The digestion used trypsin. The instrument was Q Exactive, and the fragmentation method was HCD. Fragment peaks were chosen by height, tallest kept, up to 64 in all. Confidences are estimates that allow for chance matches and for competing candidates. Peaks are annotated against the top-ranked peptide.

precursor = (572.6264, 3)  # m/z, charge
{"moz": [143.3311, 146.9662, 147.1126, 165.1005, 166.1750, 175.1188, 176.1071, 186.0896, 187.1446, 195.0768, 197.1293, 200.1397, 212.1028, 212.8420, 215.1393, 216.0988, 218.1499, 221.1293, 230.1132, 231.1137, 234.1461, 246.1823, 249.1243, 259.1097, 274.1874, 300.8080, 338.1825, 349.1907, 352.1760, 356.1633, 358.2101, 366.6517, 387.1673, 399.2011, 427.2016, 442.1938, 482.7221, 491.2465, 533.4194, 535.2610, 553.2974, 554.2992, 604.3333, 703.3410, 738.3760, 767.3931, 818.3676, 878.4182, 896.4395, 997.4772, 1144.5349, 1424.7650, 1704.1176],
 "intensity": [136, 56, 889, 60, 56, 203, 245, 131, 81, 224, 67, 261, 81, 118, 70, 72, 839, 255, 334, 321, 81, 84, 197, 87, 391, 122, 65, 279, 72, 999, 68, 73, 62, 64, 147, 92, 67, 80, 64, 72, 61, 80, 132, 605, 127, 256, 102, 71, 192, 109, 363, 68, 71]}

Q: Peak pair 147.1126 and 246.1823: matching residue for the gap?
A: Gap of 99.0697 observed, consistent with residue mass 99.0684 for valine (V).

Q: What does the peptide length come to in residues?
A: A total of 15 residues.

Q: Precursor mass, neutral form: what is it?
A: Subtract 1.00728 from the m/z and multiply the result by 3: 1714.857 Da.

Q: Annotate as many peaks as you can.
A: {"147.1126": "y1 +K", "246.1823": "y2 +V", "535.2610": "y4 +EC[Carbamidomethyl]", "703.3410": "y6 +PA", "352.1760": "y6++", "818.3676": "y7 +D", "1144.5349": "y10 +PTQ", "230.1132": "b2 +TQ", "212.1028": "b2-H2O", "442.1938": "internal-PTQD"}

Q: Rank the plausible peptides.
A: TQTLKPTQDPAEC[Carbamidomethyl]VK (99%)

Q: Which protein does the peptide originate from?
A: Solute carrier organic anion transporter family member 1A1 (Slco1a1, P46720), residues 137 to 151 (other genes whose proteins hold it: 1).

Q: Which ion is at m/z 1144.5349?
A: The identity of the m/z 1144.5349 peak is y10: the last 10 residues (PTQDPAECVK), charge 1+.

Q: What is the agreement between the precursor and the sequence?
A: Theoretical m/z 572.6259; mass error +0.8 ppm.

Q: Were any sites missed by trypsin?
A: None present.